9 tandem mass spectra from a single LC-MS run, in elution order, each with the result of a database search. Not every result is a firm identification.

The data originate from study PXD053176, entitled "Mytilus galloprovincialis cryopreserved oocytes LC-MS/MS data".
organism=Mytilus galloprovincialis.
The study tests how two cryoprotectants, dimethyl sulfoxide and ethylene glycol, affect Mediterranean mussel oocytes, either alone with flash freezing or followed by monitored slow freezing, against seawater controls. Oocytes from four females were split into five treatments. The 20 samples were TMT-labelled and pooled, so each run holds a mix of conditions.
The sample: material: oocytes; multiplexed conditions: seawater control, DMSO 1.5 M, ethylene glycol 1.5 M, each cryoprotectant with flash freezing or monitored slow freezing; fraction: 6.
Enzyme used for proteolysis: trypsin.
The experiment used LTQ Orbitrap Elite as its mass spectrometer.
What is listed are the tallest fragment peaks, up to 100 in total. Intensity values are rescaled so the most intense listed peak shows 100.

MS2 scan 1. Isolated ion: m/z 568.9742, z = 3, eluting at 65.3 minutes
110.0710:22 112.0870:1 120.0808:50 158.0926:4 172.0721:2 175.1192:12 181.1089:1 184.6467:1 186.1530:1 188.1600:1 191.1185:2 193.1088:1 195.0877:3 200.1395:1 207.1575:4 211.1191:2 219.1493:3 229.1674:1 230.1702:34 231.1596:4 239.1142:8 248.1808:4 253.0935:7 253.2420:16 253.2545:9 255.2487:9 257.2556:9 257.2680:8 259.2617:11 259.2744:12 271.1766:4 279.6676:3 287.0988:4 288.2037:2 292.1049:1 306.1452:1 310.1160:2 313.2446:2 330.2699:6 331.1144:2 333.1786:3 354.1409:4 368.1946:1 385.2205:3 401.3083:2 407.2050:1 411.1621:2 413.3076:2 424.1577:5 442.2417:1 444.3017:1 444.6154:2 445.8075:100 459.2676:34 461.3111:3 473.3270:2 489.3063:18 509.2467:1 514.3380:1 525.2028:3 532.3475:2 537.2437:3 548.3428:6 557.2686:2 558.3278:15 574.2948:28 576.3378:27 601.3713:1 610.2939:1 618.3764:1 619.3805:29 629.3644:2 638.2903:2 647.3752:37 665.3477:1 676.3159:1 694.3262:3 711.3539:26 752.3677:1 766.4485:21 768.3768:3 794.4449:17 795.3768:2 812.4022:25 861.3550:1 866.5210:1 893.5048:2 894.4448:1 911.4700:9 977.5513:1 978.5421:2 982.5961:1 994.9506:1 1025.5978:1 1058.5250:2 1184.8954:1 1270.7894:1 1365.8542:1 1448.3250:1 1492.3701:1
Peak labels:
110.07	immonium H
112.09	immonium R-NH3
120.08	immonium F
158.09	y1-NH3
172.07	int. GN
175.12	y1
211.12	int. TH-CO
230.17	intact tag
239.11	int. TH
253.09	int. HD
271.18	y2-NH3
279.67	b3-H2O 2+
287.10	int. DGN
288.20	y2
306.15	int. SAF
310.12	int. HDG
330.27	a1
354.14	int. THD
385.22	y3-NH3
411.16	int. THDG
424.16	int. HDGN
442.24	y4-NH3
459.27	y4
461.31	a2
489.31	b2
548.34	a3
557.27	y5-NH3
558.33	b3-H2O
574.29	y5
576.34	b3
619.38	a4
629.36	b4-H2O
647.38	b4
694.33	y6-NH3
711.35	y6
766.45	a5
794.44	b5
795.38	y7-NH3
812.40	y7
893.50	b6
894.44	y8-NH3
911.47	y8
Peptide call: K[TMT6plex]MSAFVTHDGNLR
Est. probability: 90%
Runners-up: [TMT6plex]-KMSAFVTHDGNLR - 5%
Too few site-determining ions to place the modification firmly.
Chemical formula: C71[13C]4H122N21[15N]O21S
Cleavages seen: 10 of 12
Order taken from the database: K1-M2, G10-N11

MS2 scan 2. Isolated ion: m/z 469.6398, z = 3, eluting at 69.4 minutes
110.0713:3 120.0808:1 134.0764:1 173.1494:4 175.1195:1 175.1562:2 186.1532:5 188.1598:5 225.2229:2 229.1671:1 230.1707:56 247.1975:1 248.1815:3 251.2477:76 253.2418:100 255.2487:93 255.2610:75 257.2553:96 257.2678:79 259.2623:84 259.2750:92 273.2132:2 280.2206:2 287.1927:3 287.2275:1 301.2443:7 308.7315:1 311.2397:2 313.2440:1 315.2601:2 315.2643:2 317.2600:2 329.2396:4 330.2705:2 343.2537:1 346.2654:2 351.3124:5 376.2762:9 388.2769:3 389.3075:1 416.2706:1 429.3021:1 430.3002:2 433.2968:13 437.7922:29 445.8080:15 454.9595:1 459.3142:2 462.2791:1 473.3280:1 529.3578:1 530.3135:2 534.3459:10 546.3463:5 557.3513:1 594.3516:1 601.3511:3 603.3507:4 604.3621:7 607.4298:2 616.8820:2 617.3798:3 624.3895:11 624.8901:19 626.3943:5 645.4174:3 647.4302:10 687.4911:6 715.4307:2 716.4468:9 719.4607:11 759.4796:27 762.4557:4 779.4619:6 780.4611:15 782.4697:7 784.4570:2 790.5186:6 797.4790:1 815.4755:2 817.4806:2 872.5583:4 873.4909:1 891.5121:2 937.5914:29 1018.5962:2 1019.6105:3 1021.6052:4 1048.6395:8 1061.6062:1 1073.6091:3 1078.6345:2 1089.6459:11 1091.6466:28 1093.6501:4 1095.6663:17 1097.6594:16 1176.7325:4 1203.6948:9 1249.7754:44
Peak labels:
230.17	intact tag
287.19	b1
376.28	y1
416.27	y2-NH3
433.30	y2
534.35	y3
647.43	y4
759.48	b3
762.46	y5
872.56	b4
Peptide call: [TMT6plex]-GK[TMT6plex]DLTGK[TMT6plex] selected as M+1
Est. probability: 90%
Chemical formula: C54[13C]12H115N12[15N]3O17
Cleavages seen: 6 of 6
Order taken from the database: none

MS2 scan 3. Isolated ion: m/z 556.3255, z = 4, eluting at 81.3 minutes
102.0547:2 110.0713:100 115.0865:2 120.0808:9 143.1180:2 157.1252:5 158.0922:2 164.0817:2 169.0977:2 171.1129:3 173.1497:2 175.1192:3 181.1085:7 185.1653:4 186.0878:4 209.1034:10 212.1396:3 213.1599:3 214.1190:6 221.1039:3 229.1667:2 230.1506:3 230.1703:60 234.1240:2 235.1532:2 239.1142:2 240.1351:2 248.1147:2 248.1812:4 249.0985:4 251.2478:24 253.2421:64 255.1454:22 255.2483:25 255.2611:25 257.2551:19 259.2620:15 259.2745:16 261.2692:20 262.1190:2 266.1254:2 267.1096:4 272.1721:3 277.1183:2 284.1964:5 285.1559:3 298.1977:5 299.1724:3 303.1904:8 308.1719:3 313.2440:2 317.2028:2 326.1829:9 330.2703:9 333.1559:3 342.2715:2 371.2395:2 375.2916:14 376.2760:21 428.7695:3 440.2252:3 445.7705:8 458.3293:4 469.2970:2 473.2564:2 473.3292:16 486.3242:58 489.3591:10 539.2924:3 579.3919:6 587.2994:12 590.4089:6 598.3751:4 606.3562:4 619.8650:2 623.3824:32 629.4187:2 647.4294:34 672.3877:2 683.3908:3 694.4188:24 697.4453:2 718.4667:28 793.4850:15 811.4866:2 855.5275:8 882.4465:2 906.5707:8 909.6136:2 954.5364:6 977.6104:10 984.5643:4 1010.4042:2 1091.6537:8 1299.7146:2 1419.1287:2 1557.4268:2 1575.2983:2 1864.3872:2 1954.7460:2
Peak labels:
102.05	immonium E
110.07	immonium H
120.08	immonium F
143.12	int. AV-CO
158.09	int. AN-CO
171.11	int. AV
181.11	int. HA-CO
185.17	int. VL-CO
186.09	int. AN
209.10	int. HA
213.16	int. VL
230.17	intact tag
234.12	int. NF-CO
235.15	b2-NH3 2+
239.11	int. EH-CO
249.10	int. EH-H2O
262.12	int. NF
266.13	int. QH
267.11	int. EH
277.12	int. FE
284.20	int. AVL
299.17	int. LAN
303.19	b3-H2O 2+
308.17	int. HAV
330.27	a1
333.16	int. ANF
376.28	y1
458.33	a2
469.30	b2-NH3
486.32	b2
489.36	y2
590.41	y3
606.36	b3-NH3
619.87	b9 2+
623.38	b3
629.42	y4-H2O
647.43	y4
694.42	b4
718.47	y5
793.49	b5
855.53	y6
906.57	b6
977.61	b7
984.56	y7
1091.65	b8
Peptide call: K[TMT6plex]QHAVLANFEHAGTLK[TMT6plex]
Est. probability: 90%
Runners-up: [TMT6plex]-KQHAVLANFEHAGTLK[TMT6plex] - 5%
Too few site-determining ions to place the modification firmly.
Chemical formula: C95[13C]8H166N26[15N]2O26
Cleavages seen: 14 of 15
Order taken from the database: K1-Q2

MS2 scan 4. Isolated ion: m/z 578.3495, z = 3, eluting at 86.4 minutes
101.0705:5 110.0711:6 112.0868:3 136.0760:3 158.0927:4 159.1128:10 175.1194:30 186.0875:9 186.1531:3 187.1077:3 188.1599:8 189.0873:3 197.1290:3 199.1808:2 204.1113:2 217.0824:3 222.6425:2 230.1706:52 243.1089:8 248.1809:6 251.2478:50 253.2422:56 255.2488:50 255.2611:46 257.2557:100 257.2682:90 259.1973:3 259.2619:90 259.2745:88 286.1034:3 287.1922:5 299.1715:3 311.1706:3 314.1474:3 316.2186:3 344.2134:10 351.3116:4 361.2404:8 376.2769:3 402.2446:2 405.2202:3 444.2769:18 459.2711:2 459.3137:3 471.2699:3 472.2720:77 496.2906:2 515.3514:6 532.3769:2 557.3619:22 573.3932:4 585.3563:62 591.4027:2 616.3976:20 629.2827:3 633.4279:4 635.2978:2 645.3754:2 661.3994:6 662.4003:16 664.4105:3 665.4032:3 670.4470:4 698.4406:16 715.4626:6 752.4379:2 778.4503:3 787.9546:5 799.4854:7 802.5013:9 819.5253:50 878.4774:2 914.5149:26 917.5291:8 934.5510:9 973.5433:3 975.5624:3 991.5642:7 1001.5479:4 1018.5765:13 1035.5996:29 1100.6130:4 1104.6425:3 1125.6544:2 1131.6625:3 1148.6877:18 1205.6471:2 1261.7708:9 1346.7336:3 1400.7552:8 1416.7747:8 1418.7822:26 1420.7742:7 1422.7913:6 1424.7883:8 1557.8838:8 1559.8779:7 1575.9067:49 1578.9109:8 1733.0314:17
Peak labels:
101.07	immonium Q
112.09	immonium R-NH3
158.09	y1-NH3
175.12	y1
230.17	intact tag
259.20	a1
287.19	b1
299.17	int. GQL
316.22	a2
344.21	b2
444.28	a3
459.27	y6-NH3 2+
472.27	b3
515.35	y2-NH3
532.38	y2
557.36	a4
585.36	b4
616.40	y3-NH3
633.43	y3
670.45	a5
698.44	b5
715.46	y4-NH3
799.49	b6
802.50	y5-NH3
819.53	y5
914.51	b7
917.53	y6-NH3
934.55	y6
1001.55	b8
1018.58	y7-NH3
1035.60	y7
1100.61	b9
1131.66	y8-NH3
1148.69	y8
1261.77	y9
1733.03	prec
Peptide call: [TMT6plex]-GGQLITDSVTK[TMT6plex]R
Est. probability: 75%

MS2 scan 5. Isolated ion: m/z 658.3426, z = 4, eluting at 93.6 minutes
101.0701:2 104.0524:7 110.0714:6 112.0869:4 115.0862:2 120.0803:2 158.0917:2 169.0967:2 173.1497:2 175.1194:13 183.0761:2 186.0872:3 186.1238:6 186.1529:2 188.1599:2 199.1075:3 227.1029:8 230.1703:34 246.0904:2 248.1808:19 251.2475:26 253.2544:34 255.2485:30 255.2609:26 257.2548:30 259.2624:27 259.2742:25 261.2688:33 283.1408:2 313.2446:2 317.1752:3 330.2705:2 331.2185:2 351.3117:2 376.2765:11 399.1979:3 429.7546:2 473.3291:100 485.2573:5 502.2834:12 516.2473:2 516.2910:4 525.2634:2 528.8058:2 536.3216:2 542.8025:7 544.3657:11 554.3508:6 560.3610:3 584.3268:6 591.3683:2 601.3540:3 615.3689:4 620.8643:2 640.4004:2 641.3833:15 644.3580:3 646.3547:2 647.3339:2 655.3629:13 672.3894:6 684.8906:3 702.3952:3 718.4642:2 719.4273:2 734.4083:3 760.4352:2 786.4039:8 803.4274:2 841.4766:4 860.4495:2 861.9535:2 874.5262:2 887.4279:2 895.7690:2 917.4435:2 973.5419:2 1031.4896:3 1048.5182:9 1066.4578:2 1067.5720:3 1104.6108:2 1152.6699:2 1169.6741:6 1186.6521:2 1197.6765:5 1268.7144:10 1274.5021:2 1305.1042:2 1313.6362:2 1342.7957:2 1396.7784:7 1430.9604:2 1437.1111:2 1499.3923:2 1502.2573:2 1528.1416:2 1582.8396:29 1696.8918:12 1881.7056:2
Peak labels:
101.07	immonium Q
104.05	immonium M
112.09	immonium R-NH3
158.09	y1-NH3
175.12	y1
230.17	intact tag
331.22	b1
429.75	b6 2+
485.26	b3-NH3
502.28	b3
542.80	b8 2+
584.33	y5-NH3
601.35	y5
615.37	b4
655.36	y6-NH3
672.39	y6
702.40	b5
734.41	b12 2+
786.40	y7-NH3
803.43	y7
841.48	b6-NH3
917.44	y8-NH3
1031.49	y9-NH3
1048.52	y9
1067.57	b8-NH3
1197.68	b9
1268.71	b10
1396.78	b11
1582.84	b13
1696.89	b14
Peptide call: [TMT6plex]-TGNLSRPEIAQADNMMAVGNRR
Est. probability: 99%
Chemical formula: C104[13C]4H185N36[15N]O35S2
Cleavages seen: 16 of 21
Termini: one end was not made by the enzyme
Order taken from the database: G2-N3, P7-E8, V18-R21

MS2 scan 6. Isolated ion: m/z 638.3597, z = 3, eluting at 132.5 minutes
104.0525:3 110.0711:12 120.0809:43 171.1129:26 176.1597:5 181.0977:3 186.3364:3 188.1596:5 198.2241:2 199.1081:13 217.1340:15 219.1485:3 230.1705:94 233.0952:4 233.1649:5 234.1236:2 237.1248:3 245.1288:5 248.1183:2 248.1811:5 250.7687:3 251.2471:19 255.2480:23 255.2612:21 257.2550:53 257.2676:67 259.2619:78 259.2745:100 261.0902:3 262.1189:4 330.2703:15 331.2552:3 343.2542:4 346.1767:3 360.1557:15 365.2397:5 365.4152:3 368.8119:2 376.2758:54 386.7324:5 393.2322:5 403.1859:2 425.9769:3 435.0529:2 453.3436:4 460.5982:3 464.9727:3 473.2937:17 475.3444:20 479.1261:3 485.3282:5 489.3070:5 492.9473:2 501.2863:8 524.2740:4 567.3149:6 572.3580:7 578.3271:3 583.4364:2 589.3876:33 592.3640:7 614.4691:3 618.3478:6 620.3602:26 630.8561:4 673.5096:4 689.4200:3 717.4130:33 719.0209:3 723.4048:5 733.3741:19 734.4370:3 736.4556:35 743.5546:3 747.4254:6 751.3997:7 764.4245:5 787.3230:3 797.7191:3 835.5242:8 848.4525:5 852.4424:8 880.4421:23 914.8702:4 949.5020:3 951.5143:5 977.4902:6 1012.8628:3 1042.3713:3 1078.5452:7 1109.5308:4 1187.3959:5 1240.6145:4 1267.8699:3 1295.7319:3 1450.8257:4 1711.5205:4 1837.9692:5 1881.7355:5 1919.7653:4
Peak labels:
104.05	immonium M
120.08	immonium F
171.11	a2
181.10	b2-H2O
199.11	b2
230.17	intact tag
346.18	b3
360.16	int. PFD
376.28	y1
475.34	y2
572.36	y3-NH3
589.39	y3
618.35	int. K[TMT6plex]ME
620.36	int. FDK[TMT6plex]
717.41	int. PFDK[TMT6plex]
733.37	int. DK[TMT6plex]ME
736.46	y4
751.40	int. FDK[TMT6plex]M
835.52	y5
848.45	int. PFDK[TMT6plex]M
949.50	b6
977.49	int. PFDK[TMT6plex]ME
1078.55	b7
Peptide call: TPFDK[TMT6plex]MEVFNVK[TMT6plex]
Est. probability: 99%
Chemical formula: C83[13C]8H143N17[15N]2O23S
Cleavages seen: 8 of 11
Order taken from the database: T1-P2, D4-M6

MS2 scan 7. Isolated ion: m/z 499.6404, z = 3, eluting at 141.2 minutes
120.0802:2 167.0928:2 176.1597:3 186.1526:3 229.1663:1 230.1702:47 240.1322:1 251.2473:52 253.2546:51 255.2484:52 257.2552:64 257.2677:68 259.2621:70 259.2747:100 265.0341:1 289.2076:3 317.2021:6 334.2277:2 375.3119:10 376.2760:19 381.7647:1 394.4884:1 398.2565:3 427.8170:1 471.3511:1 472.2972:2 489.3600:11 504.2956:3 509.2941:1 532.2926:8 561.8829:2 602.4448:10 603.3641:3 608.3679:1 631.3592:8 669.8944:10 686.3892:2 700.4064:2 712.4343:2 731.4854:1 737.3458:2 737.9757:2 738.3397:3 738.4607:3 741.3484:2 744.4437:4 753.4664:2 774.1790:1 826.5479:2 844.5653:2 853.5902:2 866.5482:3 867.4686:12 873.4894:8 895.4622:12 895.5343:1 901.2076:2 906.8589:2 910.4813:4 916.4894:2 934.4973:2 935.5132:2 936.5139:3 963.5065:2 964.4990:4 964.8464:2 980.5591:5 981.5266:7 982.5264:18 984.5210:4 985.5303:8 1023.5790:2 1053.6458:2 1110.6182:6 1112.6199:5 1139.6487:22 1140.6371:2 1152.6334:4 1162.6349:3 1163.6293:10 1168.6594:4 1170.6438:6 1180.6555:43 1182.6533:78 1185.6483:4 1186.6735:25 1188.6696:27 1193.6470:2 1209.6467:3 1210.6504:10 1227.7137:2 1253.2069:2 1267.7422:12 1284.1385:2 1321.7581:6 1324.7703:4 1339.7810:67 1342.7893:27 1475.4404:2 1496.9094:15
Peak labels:
230.17	intact tag
289.21	a1
317.20	b1
376.28	y1
471.35	y2-H2O
489.36	y2
504.30	a3
532.29	b3
602.44	y3
603.36	a4
631.36	b4
744.44	b5
753.47	y4
866.55	y5
867.47	a6
895.46	b6
1496.91	prec
Peptide call: [TMT6plex]-SQSVLELLK[TMT6plex] with a sodium ion in place of a proton (+21.982 Da) (unlocalised)
Est. probability: 40%

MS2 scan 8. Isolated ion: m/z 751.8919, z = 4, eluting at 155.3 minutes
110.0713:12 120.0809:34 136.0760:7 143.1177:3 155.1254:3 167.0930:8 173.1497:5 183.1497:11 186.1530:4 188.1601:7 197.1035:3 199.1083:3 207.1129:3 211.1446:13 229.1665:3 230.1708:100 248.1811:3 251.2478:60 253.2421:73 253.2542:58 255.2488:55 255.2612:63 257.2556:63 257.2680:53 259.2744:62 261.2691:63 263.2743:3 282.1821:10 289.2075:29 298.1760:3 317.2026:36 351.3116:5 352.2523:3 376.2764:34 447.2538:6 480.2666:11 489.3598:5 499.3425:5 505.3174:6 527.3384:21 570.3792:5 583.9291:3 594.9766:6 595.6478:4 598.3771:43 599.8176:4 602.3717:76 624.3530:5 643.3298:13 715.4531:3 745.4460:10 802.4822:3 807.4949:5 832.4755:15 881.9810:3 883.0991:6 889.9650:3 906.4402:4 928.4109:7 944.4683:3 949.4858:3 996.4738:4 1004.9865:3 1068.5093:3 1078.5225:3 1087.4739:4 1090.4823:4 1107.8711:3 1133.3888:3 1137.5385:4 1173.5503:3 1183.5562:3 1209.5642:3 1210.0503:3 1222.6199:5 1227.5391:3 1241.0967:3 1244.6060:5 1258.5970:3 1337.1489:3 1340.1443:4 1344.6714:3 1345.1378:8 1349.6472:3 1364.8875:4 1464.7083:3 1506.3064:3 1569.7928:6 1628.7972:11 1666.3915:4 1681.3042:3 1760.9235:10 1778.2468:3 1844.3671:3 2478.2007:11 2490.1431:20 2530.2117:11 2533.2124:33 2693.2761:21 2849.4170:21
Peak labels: none made
Peptide call: unknown

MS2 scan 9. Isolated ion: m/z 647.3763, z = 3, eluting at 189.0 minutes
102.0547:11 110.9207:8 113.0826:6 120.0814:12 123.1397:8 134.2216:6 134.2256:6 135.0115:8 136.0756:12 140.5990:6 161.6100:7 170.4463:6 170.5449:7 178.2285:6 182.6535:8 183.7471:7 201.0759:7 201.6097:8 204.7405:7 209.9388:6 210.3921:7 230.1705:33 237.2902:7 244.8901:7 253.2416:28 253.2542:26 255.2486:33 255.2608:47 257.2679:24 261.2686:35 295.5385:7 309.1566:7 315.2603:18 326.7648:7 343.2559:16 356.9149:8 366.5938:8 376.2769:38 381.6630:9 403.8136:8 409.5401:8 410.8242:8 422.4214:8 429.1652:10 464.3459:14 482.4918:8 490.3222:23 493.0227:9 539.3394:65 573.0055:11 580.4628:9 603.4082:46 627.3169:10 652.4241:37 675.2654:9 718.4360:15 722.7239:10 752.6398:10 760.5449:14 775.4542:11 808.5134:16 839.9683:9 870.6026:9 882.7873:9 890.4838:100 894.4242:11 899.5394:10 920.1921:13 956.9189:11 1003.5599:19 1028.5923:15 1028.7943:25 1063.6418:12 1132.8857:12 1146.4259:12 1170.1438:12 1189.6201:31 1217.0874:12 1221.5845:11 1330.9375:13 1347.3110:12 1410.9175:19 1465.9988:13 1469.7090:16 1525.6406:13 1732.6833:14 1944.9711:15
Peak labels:
102.05	immonium E
120.08	immonium F
136.08	immonium Y
230.17	intact tag
315.26	a1
343.26	b1
376.28	y1
490.32	b2
539.34	y2
603.41	b3
652.42	y3
718.44	b4
775.45	b5
808.51	y5
890.48	b6
1003.56	b7
1189.62	b9
Peptide call: [TMT6plex]-LFLN[Deamidated]GDLEGVLYK[TMT6plex]
Est. probability: 99%
Chemical formula: C86[13C]8H148N16[15N]2O25
Cleavages seen: 12 of 12
Order taken from the database: none